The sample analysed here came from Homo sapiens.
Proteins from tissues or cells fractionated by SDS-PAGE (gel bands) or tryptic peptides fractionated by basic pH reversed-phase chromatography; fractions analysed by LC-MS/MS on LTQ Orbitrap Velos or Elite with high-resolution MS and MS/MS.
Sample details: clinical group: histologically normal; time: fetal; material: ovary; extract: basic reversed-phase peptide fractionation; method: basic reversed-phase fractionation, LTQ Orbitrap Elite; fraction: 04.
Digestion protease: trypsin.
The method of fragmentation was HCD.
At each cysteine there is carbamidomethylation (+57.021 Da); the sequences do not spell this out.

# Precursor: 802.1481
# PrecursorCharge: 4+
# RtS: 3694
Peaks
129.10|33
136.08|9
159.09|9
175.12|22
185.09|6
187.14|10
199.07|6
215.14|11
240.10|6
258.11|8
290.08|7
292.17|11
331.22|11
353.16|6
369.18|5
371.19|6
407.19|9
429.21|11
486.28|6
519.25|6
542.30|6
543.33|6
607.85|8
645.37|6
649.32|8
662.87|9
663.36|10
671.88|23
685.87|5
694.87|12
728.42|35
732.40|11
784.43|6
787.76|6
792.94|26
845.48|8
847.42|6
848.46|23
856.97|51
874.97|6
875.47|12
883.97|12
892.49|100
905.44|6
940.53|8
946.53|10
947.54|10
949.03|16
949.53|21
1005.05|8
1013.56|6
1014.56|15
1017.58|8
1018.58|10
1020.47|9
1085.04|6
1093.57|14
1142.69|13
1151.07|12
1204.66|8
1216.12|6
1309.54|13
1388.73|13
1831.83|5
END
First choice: YKDLEQQDCEIAQEIQEKLAIEAERR, 98%
Chemical formula: C135H221N39O49S | Monoisotopic mass: 3204.5721 Da | Bond coverage: 16 of 25 | Protein: Coiled-coil domain-containing protein 50 (CCDC50, Q8IVM0) | Species: Homo sapiens | Measured neutral mass: 3204.563 Da | Order not fixed by the main ion series: Y1-K2, L4-E5, K18-E24
Marked peaks:
m/z 892.49: y15²⁺
m/z 856.97: y14²⁺
m/z 728.42: y12²⁺
m/z 792.94: y13²⁺
m/z 848.46: y14-NH3²⁺
m/z 671.88: y11²⁺
m/z 175.12: y1
m/z 949.53: y16²⁺ M+1
m/z 949.03: y16²⁺
m/z 1093.57: y18²⁺
m/z 1309.54: b10
m/z 883.97: y15-NH3²⁺
m/z 1151.07: y19²⁺
m/z 331.22: y2
m/z 292.17: b2
m/z 663.36: y11-NH3²⁺
m/z 136.08: Y immonium
m/z 662.87: y11-H2O²⁺
m/z 407.19: b3
m/z 649.32: b5
m/z 607.85: y10²⁺
m/z 258.11: EQ internal
m/z 940.53: y8-NH3
m/z 290.08: CE internal
m/z 784.43: y13-NH3²⁺
m/z 1013.56: y17²⁺
m/z 371.19: LEQ internal
m/z 905.44: b7
m/z 543.33: y9²⁺
m/z 240.10: EQ-H2O internal